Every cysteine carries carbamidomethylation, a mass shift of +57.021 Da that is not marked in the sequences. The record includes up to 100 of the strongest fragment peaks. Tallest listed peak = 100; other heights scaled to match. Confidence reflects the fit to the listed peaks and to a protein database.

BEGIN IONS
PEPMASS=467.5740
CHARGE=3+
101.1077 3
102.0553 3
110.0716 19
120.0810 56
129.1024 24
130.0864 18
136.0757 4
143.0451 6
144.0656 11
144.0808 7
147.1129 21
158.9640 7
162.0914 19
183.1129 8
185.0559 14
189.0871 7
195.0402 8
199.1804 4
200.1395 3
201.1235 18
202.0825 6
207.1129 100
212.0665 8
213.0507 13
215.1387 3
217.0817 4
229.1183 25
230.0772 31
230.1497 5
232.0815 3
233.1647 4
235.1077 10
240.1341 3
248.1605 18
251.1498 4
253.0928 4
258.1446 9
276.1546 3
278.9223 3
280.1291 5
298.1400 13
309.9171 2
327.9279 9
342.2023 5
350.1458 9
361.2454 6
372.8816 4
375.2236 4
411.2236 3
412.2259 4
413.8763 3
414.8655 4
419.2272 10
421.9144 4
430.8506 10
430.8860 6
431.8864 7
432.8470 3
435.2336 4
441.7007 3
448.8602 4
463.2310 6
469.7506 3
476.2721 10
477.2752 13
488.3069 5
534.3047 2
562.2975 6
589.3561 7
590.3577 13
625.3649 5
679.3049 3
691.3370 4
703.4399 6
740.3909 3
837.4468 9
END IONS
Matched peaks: 207.1129 [a2]; 120.0810 [F immonium]; 129.1024 [y1-18]; 147.1129 [y1]; 110.0716 [H immonium]; 130.0864 [y1-17]; 419.2272 [y7(2+)]; 235.1077 [b2]; 837.4468 [y7]; 258.1446 [y2-18]; 350.1458 [int. PDH]; 463.2310 [int. PDHL]; 562.2975 [int. PDHLV]; 342.2023 [int. LVE]; 625.3649 [y5]; 488.3069 [y4]; 375.2236 [y3]; 691.3370 [int. PDHLVE]; 276.1546 [y2]; 102.0553 [E immonium]; 740.3909 [y6]; 101.1077 [K immonium]; 469.7506 [y8(2+)]
Rank 1: SFLDTPDHLVEK, near certain
Chemical formula: C63H97N15O21; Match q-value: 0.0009; Taxon: Rattus norvegicus; Precursor neutral mass: 1399.700 Da; Order taken from the database: S1-F2, L3-D4

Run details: Species: Rattus norvegicus. Sample details: method: nanoLC-MS/MS, data-dependent acquisition, label-free. Enzymatic digestion was performed using trypsin.